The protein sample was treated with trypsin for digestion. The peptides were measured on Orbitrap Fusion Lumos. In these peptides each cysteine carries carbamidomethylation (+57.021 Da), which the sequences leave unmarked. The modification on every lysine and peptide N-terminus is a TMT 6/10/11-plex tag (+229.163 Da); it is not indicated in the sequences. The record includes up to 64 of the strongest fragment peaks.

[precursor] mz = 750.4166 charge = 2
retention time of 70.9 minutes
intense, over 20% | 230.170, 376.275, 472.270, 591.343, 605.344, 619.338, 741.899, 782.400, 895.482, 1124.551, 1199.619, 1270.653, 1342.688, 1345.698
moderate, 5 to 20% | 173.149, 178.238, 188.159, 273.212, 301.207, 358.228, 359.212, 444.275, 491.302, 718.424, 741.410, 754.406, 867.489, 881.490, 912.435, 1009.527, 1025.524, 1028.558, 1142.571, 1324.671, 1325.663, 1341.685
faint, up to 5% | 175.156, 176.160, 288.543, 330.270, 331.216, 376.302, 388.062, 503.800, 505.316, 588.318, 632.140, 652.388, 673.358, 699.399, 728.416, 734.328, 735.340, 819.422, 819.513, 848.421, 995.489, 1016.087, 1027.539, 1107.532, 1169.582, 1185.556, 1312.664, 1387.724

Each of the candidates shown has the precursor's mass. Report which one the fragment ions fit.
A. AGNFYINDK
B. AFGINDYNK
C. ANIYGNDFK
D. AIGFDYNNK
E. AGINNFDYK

A; AGNFYINDK.

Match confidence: near certain
Annotation: 230.170 = intact tag; 273.212 = a1; 301.207 = b1; 358.228 = b2; 376.275 = y1; 444.275 = a3; 472.270 = b3; 491.302 = y2; 588.318 = y3-17; 591.343 = a4; 605.344 = y3; 619.338 = b4; 718.424 = y4; 741.410 = prec-18(2+); 741.899 = prec-17(2+); 754.406 = a5; 782.400 = b5; 867.489 = a6; 881.490 = y5; 895.482 = b6; 1009.527 = b7; 1028.558 = y6; 1107.532 = b8-17; 1124.551 = b8; 1199.619 = y8